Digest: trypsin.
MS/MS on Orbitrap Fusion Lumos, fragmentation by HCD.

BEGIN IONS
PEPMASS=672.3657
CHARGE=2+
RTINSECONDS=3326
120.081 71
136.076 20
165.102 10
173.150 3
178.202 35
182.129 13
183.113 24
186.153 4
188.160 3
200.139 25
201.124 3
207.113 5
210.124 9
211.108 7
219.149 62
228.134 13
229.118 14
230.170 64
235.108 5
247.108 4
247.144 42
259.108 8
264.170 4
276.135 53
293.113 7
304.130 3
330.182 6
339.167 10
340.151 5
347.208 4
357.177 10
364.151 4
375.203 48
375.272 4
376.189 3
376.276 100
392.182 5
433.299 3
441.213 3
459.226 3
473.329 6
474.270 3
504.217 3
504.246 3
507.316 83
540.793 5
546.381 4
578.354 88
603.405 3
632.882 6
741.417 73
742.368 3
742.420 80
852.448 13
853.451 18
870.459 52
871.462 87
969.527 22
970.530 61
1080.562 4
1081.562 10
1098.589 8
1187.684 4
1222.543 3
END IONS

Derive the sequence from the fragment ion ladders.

Taking the precursor at m/z 672.3657 with its charge of 2+, we get a neutral mass of 1342.717 Da.

From a start of water plus a proton (19.018), the y ions read from the C-terminal end:
y1 376.276: +357.258 = K(+229.16)
y2 507.316: +131.040 = M
y3 578.354: +71.038 = A
y4 741.417: +163.063 = Y
y5 870.459: +129.042 = E
y6 969.527: +99.068 = V
Going from the last y ion to the whole peptide (MH+): 374.20 = an unresolved gap

b ladder, read from the N-terminal end, beginning with a proton (1.007):
b2 247.144: +246.137 = a gap consistent with F + V
b3 375.203: +128.059 = Q
b4 474.270: +99.067 = V

Reading, N- to C-terminus: (246.137 Da)QVEYAMK[+229.1629] (unresolved stretches are given as masses).

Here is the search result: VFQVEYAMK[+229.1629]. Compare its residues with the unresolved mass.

The gap of 246.137 is VF, calculated 246.137.
Calculated mass 1342.716 Da; observed 1342.717 Da.

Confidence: 0.99
Annotation: 120.081 [imm(F)], 136.076 [imm(Y)], 200.139 [internal QV-CO], 201.124 [internal VE-CO], 207.113 [internal YA-CO], 211.108 [internal VE-H2O], 219.149 [a2], 228.134 [internal QV], 229.118 [internal VE], 230.170 [whole tag], 235.108 [internal YA], 247.144 [b2], 276.135 [internal FQ], 293.113 [internal EY], 339.167 [internal QVE-H2O], 347.208 [a3], 357.177 [internal QVE], 364.151 [internal EYA], 375.203 [b3], 376.276 [y1], 392.182 [internal VEY], 474.270 [b4], 504.246 [internal FQVE], 507.316 [y2], 578.354 [y3], 741.417 [y4], 852.448 [y5-H2O], 870.459 [y5], 969.527 [y6], 1080.562 [y7-NH3]